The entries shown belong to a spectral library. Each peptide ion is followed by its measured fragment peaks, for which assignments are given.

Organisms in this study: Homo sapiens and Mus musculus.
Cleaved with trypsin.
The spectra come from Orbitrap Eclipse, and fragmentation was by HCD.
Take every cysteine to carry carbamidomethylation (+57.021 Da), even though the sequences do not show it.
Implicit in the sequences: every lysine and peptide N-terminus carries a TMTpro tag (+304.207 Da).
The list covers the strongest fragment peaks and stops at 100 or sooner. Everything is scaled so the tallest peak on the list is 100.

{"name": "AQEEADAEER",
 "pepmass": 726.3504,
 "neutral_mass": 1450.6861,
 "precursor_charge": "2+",
 "mz_array": [1296.5751,1295.5691,1294.5724,1291.5583,1290.5569,1279.5566,1278.5566,1273.5308,1231.5341,1227.5240,1222.5298,1204.5161,1148.5336,1147.4888,1099.5518,1076.4462,1067.6091,1019.4960,1010.4311,948.4603,819.3497,804.1390,762.3959,744.3354,694.3333,690.3056,633.3531,619.2698,504.3108,504.2672,504.2422,490.2915,487.2141,474.1387,469.2058,451.8527,451.3200,433.2060,387.1517,376.2521,369.1423,348.2569,335.1022,316.1138,305.2145,304.1621,287.1356,272.1721,269.1247,258.1083,250.6064,241.0822,240.0977,233.1805,230.1705,227.1026,201.0871,195.8613,187.0712,181.4780,181.4717,181.4680,177.3031,175.1238,175.1191,165.5959,164.3454,158.6002,158.0923,142.0706,135.9952,123.4442],
 "intensity_array": [75,34,30,18,17,16,6,5,6,4,10,5,5,4,4,6,4,5,4,20,13,4,10,4,7,25,12,4,5,4,82,3,5,3,3,4,4,5,11,27,5,8,3,6,8,46,9,5,5,8,3,7,3,3,10,4,4,3,3,100,10,4,4,5,48,4,3,3,5,2,2,3],
 "assignment": ["","","","","","","","","","","","","b8+","","","y9+","","b7+","","b6+","y7+","","b4+","","","y6+","b3+","y5+","b2+","","y4+","","y4-NH3+","","","","","y3+","internal QEE","b1+","internal QEE-H2O","a1+","","internal EAD","whole tag","y2+","y2-NH3+","","","internal QE","","","internal QE-H2O","","","","internal EA","","internal AD","","","","","","y1+","","","","y1-NH3+","","",""]}
Reliability: 99%

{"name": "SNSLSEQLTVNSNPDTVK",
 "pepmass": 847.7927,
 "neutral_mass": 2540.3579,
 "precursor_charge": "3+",
 "mz_array": [1264.6693,1246.6580,1178.6300,1163.6228,1135.6277,1064.5879,1050.5385,1022.5430,977.5594,939.5063,922.4795,904.4678,894.4850,889.4776,863.5151,845.5045,793.4374,775.4263,766.4620,765.4420,748.4536,706.4057,688.3955,678.4104,659.8708,651.4364,633.4252,632.8392,623.8337,593.3214,593.2855,592.3180,582.3148,575.3112,565.3278,550.3884,506.2898,452.7387,451.3200,450.3179,437.2029,433.2723,432.2614,423.2567,397.2222,392.2467,388.2877,388.2174,366.1299,353.7064,345.1404,344.7011,327.1300,326.1715,325.1872,314.1348,308.1604,307.1767,305.2143,299.0986,296.1240,288.1589,258.1082,240.0978,233.1803,230.1699,225.1231,217.0817,215.1389,214.1548,214.1185,213.0869,202.0819,201.1232,199.0711,197.1282,189.0868,185.0920,183.1124,181.4838,181.4781,181.4674,175.1189,173.1283,149.6460,149.6370,149.6323,149.6278,149.6230,149.6182,149.6136,149.6085,149.6032,149.5986,149.5939,149.5890,149.5846,149.5797,149.5708,149.5616],
 "intensity_array": [7,12,6,17,5,5,49,9,5,11,43,11,8,4,61,7,49,22,14,4,4,71,9,21,4,35,5,4,4,59,3,4,7,14,5,26,16,9,100,3,4,4,5,8,14,9,6,10,4,7,14,5,4,5,10,10,7,4,16,4,9,4,9,10,4,13,7,21,7,4,4,15,8,5,7,6,5,6,5,5,47,5,4,12,4,4,5,8,13,10,20,34,24,9,13,8,5,5,4,4],
 "assignment": ["b9+","b9-H2O+","y8+","b8+","a8+","y7+","b7+","a7+","y6+","","b6+","b6-H2O+","a6+","","y5+","y5-H2O+","b5+","b5-H2O+","y4+","a5+","y4-H2O+","b4+","b4-H2O+","a4+","","y3+","y3-H2O+","","","b3+","","","","b3-H2O+","a3+","y2+","b2+","","y1+","","","","y5++","y5-H2O++","","b1+","","","","","internal SEQ","","internal NPD","","","internal PDT","","","whole tag","","internal PDT-H2O","","internal EQ","internal EQ-H2O","","","","internal SE","internal LT","","internal VN","internal PD","internal NS","internal SL","internal SE-H2O","internal LT-H2O","internal SE-CO","internal PD-CO","internal SL-H2O","","","","","internal SL-CO","","","","","","","","","","","","","","","",""]}
Reliability: 99%

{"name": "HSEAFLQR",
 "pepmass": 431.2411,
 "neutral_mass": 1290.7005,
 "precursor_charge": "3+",
 "mz_array": [860.4258,850.4418,832.4323,763.4099,745.3997,729.3857,658.3486,640.3386,634.3676,617.3411,563.3305,546.3041,529.3061,511.2954,508.3017,501.3109,485.2494,451.3204,442.2738,435.1875,416.2621,414.2789,407.1933,399.2354,389.2189,382.2090,381.2247,365.1965,364.1982,356.1912,348.1557,332.1973,329.6779,323.2253,321.2097,320.6725,315.6803,306.6750,305.2147,304.2306,304.2114,303.1778,294.6933,288.1192,286.1512,285.1673,270.1086,269.1246,268.1405,265.1565,261.1596,260.1600,259.1629,256.1512,253.1427,252.0980,251.2039,251.1590,251.1140,248.1940,244.1292,243.1454,242.1516,233.1803,233.1650,230.6456,230.1703,227.1028,226.1187,225.1346,225.1235,225.0984,221.6404,221.1390,219.1129,217.0820,207.6429,207.1415,201.0870,199.6454,199.0714,191.1180,189.0870,181.4806,181.4738,179.1697,179.0928,175.1190,173.0921,173.0558,171.0877,171.0765,167.0920,164.0818,158.0924,157.1084,154.0611,154.0499,122.0713,120.0807],
 "intensity_array": [2,13,1,8,5,2,4,1,27,1,19,3,4,4,1,1,1,3,27,2,18,18,1,6,1,5,2,5,1,4,3,2,8,1,1,9,4,10,27,3,2,11,1,9,16,1,3,8,8,13,2,2,1,18,3,3,2,9,2,2,2,2,9,2,6,2,2,3,3,2,2,2,43,2,7,11,100,4,3,2,2,7,8,1,2,2,2,28,1,1,2,3,2,2,5,2,3,2,1,21],
 "assignment": ["","y7+","y7-H2O+","y6+","y6-H2O+","b4+","b3+","b3-H2O+","y5+","y5-NH3+","y4+","y4-NH3+","b2+","b2-H2O+","","a2+","","","b1+","internal SEAF","y3+","a1+","","y3-NH3+","internal FLQ","y6++","","b4++","","b4-H2O++","internal EAF","internal AFL","b3++","","","b3-H2O++","","","whole tag","","","y2+","","internal SEA","y2-NH3+","y2-H2O+","internal SEA-H2O","","","b2++","internal FL","","","b2-H2O++","","","","","","","","","internal LQ","","internal FL-CO","","","","","","","","b1++","","internal AF","internal SE","","","internal EA","","internal SE-H2O","internal AF-CO","internal SE-CO","","","","","y1+","internal EA-CO","","","","","","y1-NH3+","y1-H2O+","","","","imm. F"]}
Reliability: 99%

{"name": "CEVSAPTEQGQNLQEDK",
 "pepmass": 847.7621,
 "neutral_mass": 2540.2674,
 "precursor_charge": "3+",
 "mz_array": [1539.7354,1533.7318,1471.6481,1469.6501,1306.6265,1235.6558,1195.5942,1178.5679,1160.5544,1150.5725,1050.5759,1049.5254,1031.5155,1021.5286,936.5322,868.4164,851.4250,850.4189,833.4155,823.4418,821.4141,815.8965,806.4229,805.4298,788.4114,780.3881,779.3870,762.3777,755.3331,752.3931,738.3059,695.3898,693.3565,682.3283,677.3794,665.3618,641.2893,594.2883,593.2859,566.3474,566.2933,530.2577,524.2462,513.2304,503.2790,465.2452,462.1986,456.2094,451.3203,438.1989,437.2508,423.2351,417.2115,413.2149,411.1625,410.1784,403.2222,394.1364,390.6979,388.2881,381.6924,369.1407,359.1562,356.1929,345.1771,339.1664,335.1496,328.1505,314.1461,310.1399,305.2146,300.1303,297.1194,296.1352,294.1447,283.1039,258.1085,243.1088,242.1498,241.0820,240.0979,233.1803,232.1770,231.0975,230.1702,228.1343,226.0822,213.0870,200.1393,199.1077,186.0873,183.1128,181.4809,181.4742,181.0971,179.1696,175.1189,171.1127,169.0607,168.0767],
 "intensity_array": [3,4,3,13,5,3,2,13,3,3,7,9,4,2,12,3,100,4,39,36,3,5,19,11,3,81,3,32,3,7,4,43,54,3,8,15,4,54,3,36,10,5,5,5,3,20,3,12,43,3,4,3,4,3,3,3,4,4,3,12,7,2,2,4,6,4,4,7,6,12,19,5,8,3,3,6,6,4,3,6,9,12,4,3,7,3,3,3,5,11,13,3,9,22,12,2,4,8,5,2],
 "assignment": ["","","","","b9+","y8+","","b8+","b8-H2O+","a8+","y6+","b7+","b7-H2O+","a7+","y5+","","b5+","","b5-H2O+","y4+","","","y4-NH3+","","","b4+","","b4-H2O+","","a4+","","y3+","b3+","","y3-H2O+","a3+","internal PTEQGQ","b2+","","y2+","a2+","","","internal PTEQG","","b1+","","internal PTEQ","y1+","","a1+","","","internal GQNL","","","y4-H2O++","","","","","","internal TEQ","internal QNL","","","","internal PTE","internal QGQ","internal PTE-H2O","whole tag","internal GQN","","","","","internal EQ","internal QN","internal LQ","","internal EQ-H2O","","","internal TE","","internal NL","","internal TE-H2O","internal NL-CO","internal PT","internal QG","","","","internal PT-H2O","","","internal PT-CO","",""]}
Reliability: 99%

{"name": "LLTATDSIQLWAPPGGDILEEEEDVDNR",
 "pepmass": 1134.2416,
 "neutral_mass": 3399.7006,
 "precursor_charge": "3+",
 "mz_array": [1784.7943,1783.7915,1766.7797,1686.7430,1590.6906,1589.6888,1495.6425,1476.6484,1361.6212,1360.7969,1360.6226,1281.5431,1247.7140,1247.5352,1136.6825,1119.6559,1101.6460,1091.6603,1006.5718,1005.4102,988.5614,979.5819,978.5781,919.5404,892.4016,876.3681,844.3746,804.5146,779.3923,747.3270,703.4664,685.4550,650.3503,632.4298,622.3552,618.2835,614.4191,588.4034,553.2973,537.3300,537.2660,531.3822,509.2716,503.7906,503.3865,503.2570,494.7852,486.2305,485.7799,451.2690,442.2635,440.2137,424.1825,418.2982,412.2187,404.1884,402.7612,393.7554,390.3034,387.1631,378.1763,356.1082,352.2370,343.2318,343.1618,329.2339,327.1297,307.7130,305.2141,304.1137,300.1706,298.1388,289.1616,286.1030,281.1246,272.1349,270.1079,255.1084,252.1340,242.1496,241.0817,238.0821,230.1699,230.0767,217.0813,214.1547,212.1028,201.1231,197.1279,181.4846,181.4790,181.4720,181.4687,175.1187,173.1282,173.0919,159.0914,158.0922,155.0812,141.1019],
 "intensity_array": [14,9,5,8,10,7,7,3,14,5,12,4,18,13,3,16,13,7,54,12,54,5,4,45,5,8,4,14,6,7,54,11,6,48,8,10,17,6,4,4,8,50,8,8,5,32,6,4,13,11,4,11,33,56,6,6,9,12,15,3,4,4,6,13,4,3,45,6,9,5,4,4,100,14,4,23,4,6,4,8,4,4,4,4,4,6,8,5,4,6,44,8,6,16,5,4,27,4,8,5],
 "assignment": ["y16+ iso1","y16+","y16-NH3+","y15+","y14+ iso1","y14+","","","y11+ iso1","b10+","y11+","","b9+","y10+","","b8+","b8-H2O+","a8+","b7+","y8+","b7-H2O+","a7+ iso1","a7+","b6+","y16++","y7+","","b5+","","y6+","b4+","b4-H2O+","","b3+","","y5+","b3-H2O+","","internal PGGDIL","","internal PPGGDI","b2+","","","a2+","y4+","","y4-NH3+","","","internal SIQL","internal PGGDI","internal PPGGD","b1+","","y3+","","","a1+","y3-NH3+","","","","","internal GGDI","","internal PGGD","","whole tag","internal TDS","internal LW","","y2+","internal TDS-H2O","","y2-NH3+","","","y4++","internal IQ","","","","internal DN","internal TD","internal IQ-CO","internal PGG","internal SI","","","","","","y1+","internal SI-CO","internal TA","imm. W","y1-NH3+","internal PG",""]}
Reliability: 99%

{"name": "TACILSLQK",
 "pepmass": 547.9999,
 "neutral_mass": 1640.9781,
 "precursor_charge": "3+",
 "mz_array": [964.4879,950.5297,946.4760,934.5985,932.5187,905.5392,893.4469,875.4422,863.4960,846.4873,826.4678,825.4661,823.4595,821.4500,820.4493,792.4019,779.4940,774.3951,761.4862,752.4208,750.4135,750.3696,749.4091,722.4194,717.4460,705.3735,692.4627,680.4307,677.4880,677.3795,659.4055,651.3102,646.4100,637.3300,636.3263,609.3347,592.2900,579.3788,564.4042,563.4018,562.3523,561.3695,546.3551,546.3212,533.3261,531.3831,530.3633,522.3569,520.3483,517.3663,505.3319,494.3259,491.2968,477.2993,477.2629,465.2991,461.3049,455.3036,451.3202,450.3177,433.7830,433.2733,429.2202,420.2408,419.3018,418.2986,406.2622,405.3145,404.2831,391.3070,390.3051,388.2880,388.2522,387.7015,376.2885,370.2108,323.2249,322.2415,319.2093,319.1683,305.2145,281.6796,281.1874,248.1945,247.6665,233.1803,232.1770,230.1702,230.1478,201.1233,183.1126,181.4794,181.4725,179.1697,175.1191,173.1284,157.1332,136.0756,124.0868,120.0806],
 "intensity_array": [2,2,2,2,8,2,3,5,3,6,8,4,3,9,7,3,6,8,3,2,23,2,2,7,3,8,5,2,3,2,4,3,4,51,2,9,36,15,17,2,9,2,2,14,4,3,5,4,4,3,3,4,44,15,4,2,6,3,100,4,2,3,2,3,11,9,7,2,7,4,3,29,3,3,3,3,2,2,3,2,38,4,4,2,3,16,5,20,2,5,2,29,14,4,2,6,2,5,2,6],
 "assignment": ["","b6+","","","b6-H2O+","","","","b5+","","","","","","","","y4+","","y4-H2O+","","b4+","","","a4+","","","y3+","","","","","","","b3+","","a3+","","y2+","","","y2-NH3+","y2-H2O+","","","","","","","","","","y6-H2O++","","b2+","","","","","y1+","","","","","","","","b1+","","","","","","","","","","","","","","whole tag","y2-NH3++","","","","","","","","","","","","","","","","","",""]}
Reliability: 99%